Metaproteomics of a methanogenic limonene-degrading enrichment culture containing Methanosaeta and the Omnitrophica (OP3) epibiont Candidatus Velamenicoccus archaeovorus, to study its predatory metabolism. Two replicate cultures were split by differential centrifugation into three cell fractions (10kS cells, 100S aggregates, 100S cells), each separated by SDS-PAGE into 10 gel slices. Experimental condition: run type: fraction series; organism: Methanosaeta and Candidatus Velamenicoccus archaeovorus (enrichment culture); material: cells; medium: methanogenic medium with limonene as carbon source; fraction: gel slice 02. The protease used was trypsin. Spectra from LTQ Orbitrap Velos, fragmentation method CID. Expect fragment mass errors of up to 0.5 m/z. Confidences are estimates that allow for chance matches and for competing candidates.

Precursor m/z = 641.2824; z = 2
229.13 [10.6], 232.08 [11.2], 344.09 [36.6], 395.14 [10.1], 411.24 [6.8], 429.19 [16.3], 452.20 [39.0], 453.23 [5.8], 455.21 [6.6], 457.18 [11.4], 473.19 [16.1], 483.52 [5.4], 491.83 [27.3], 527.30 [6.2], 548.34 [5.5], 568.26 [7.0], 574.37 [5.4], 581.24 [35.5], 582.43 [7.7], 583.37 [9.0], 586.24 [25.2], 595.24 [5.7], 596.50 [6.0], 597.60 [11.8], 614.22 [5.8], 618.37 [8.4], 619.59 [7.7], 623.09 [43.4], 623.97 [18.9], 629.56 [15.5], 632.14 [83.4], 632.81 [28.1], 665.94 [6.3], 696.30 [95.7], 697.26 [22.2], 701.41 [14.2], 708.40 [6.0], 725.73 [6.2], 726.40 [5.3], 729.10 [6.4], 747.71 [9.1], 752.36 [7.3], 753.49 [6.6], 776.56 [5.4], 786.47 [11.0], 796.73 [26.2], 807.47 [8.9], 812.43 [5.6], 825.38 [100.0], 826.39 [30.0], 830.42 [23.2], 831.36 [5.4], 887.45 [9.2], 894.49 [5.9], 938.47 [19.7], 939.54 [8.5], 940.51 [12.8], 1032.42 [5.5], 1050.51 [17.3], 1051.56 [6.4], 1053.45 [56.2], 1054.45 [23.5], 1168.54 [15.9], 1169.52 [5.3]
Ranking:
#1 IDDLEDEGYGR - near certain, 99%
Elemental formula: C53H80N14O23
Theoretical neutral mass: 1280.5521 Da
Precursor mass error: -1.4 ppm
Share of listed intensity explained: 68%
Bonds covered: 9 of 10
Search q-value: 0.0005
Measured neutral mass: 1280.550 Da
Explained peaks:
229.13 [10.6] = b2, 232.08 [11.2] = y2, 344.09 [36.6] = b3, 395.14 [10.1] = y3, 411.24 [6.8] = unknown, 429.19 [16.3] = a4, 452.20 [39.0] = y4, 453.23 [5.8] = y4 M+1, 455.21 [6.6] = unknown, 457.18 [11.4] = b4, 473.19 [16.1] = unknown, 483.52 [5.4] = unknown, 491.83 [27.3] = unknown, 527.30 [6.2] = y9^2, 548.34 [5.5] = unknown, 568.26 [7.0] = b5-H2O, 574.37 [5.4] = unknown, 581.24 [35.5] = y5, 582.43 [7.7] = y5 M+1, 583.37 [9.0] = unknown, 586.24 [25.2] = b5, 595.24 [5.7] = unknown, 596.50 [6.0] = unknown, 597.60 [11.8] = unknown, 614.22 [5.8] = unknown, 618.37 [8.4] = unknown, 619.59 [7.7] = unknown, 623.09 [43.4] = unknown, 623.97 [18.9] = unknown, 629.56 [15.5] = unknown, 632.14 [83.4] = p-H2O^2, 632.81 [28.1] = unknown, 665.94 [6.3] = unknown, 696.30 [95.7] = y6, 697.26 [22.2] = y6 M+1, 701.41 [14.2] = b6, 708.40 [6.0] = unknown, 725.73 [6.2] = unknown, 726.40 [5.3] = unknown, 729.10 [6.4] = unknown, 747.71 [9.1] = unknown, 752.36 [7.3] = unknown, 753.49 [6.6] = unknown, 776.56 [5.4] = unknown, 786.47 [11.0] = unknown, 796.73 [26.2] = unknown, 807.47 [8.9] = unknown, 812.43 [5.6] = b7-H2O, 825.38 [100.0] = y7, 826.39 [30.0] = y7 M+1, 830.42 [23.2] = b7, 831.36 [5.4] = b7 M+1, 887.45 [9.2] = b8, 894.49 [5.9] = unknown, 938.47 [19.7] = y8, 939.54 [8.5] = y8 M+1, 940.51 [12.8] = unknown, 1032.42 [5.5] = b9-H2O, 1050.51 [17.3] = b9, 1051.56 [6.4] = b9 M+1, 1053.45 [56.2] = y9, 1054.45 [23.5] = y9 M+1, 1168.54 [15.9] = y10, 1169.52 [5.3] = y10 M+1